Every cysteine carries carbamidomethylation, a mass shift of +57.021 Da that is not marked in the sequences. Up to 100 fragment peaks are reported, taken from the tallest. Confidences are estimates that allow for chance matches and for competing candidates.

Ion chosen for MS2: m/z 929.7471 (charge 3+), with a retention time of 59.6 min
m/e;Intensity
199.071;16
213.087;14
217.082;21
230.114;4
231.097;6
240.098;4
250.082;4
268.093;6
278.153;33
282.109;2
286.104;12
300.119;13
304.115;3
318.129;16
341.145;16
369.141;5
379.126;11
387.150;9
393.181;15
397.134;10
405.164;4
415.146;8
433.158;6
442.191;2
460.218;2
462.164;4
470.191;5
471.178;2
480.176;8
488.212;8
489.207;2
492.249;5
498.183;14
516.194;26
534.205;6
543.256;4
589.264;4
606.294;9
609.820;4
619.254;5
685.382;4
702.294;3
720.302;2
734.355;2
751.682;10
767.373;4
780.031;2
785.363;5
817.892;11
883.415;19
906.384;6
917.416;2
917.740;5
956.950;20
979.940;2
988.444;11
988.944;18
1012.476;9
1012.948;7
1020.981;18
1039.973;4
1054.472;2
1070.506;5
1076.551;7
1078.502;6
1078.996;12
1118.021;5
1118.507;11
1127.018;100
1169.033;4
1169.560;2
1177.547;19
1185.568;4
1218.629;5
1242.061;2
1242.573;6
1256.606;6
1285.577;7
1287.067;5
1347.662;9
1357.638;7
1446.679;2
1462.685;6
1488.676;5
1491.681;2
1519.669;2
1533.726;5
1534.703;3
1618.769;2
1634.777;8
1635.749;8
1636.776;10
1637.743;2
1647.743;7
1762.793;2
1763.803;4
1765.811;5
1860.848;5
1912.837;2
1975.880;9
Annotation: y2 +MK (278.153) | y3 +D (393.181) | y4 +V (492.249) | y5 +N (606.294) | y6 +Q (734.355) | y10 (1218.629) | y10(2+) (609.820) | y11 +E (1347.662) | y12 +D (1462.685) | y13 +A (1533.726) | y13(2+) (767.373) | y14 +T (1634.777) | y14(2+) (817.892) | y15 +M (1765.811) | y15(2+) (883.415) | y16(2+) +F (956.950) | y17(2+) +Q (1020.981) | y18(2+) +D (1078.502) | y19(2+) +P (1127.018) | y20(2+) +T (1177.547) | y21(2+) +E (1242.061) | y22(2+) +S (1285.577) | b2 +ES (217.082) | b3 +S (304.115) | b4 +E (433.158) | b5 +T (534.205) | y5-NH3 (589.264) | y17-NH3(2+) (1012.476) | y19-H2O(2+) (1118.021) | y19-NH3(2+) (1118.507) | y20-NH3(2+) (1169.033) | b2-H2O (199.071) | b3-H2O (286.104) | b4-H2O (415.146) | b5-H2O (516.194) | a4 (405.164) | PD internal (213.087) | ET internal (231.097) | SET-H2O internal (300.119) | SET internal (318.129) | PDQ internal (341.145) | TPDQ internal (442.191) | PDQF internal (488.212) | PDQFM internal (619.254) | PDQFMT internal (720.302) | y18(2+)+i (1078.996) | y21(2+)+i (1242.573)
Putative peptide: ESSETPDQFMTADETRNLQNVDMK as its M+1 isotope (90%)
Mods: none
Chemical formula: C113H180N32O46S2
Share of listed intensity explained: 66%
Bond coverage: 18 of 23
Protein's organism: Homo sapiens
Measured neutral mass: 2786.219 Da (M+1 peak)

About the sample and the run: The specimen is from Homo sapiens. Sample conditions: strain: U2OS; treatment: untreated; time: 0 h; extract: His10-SUMO-2 conjugate purification (denaturing). Peptides were generated by digestion with trypsin. The experiment used HCD for fragmentation.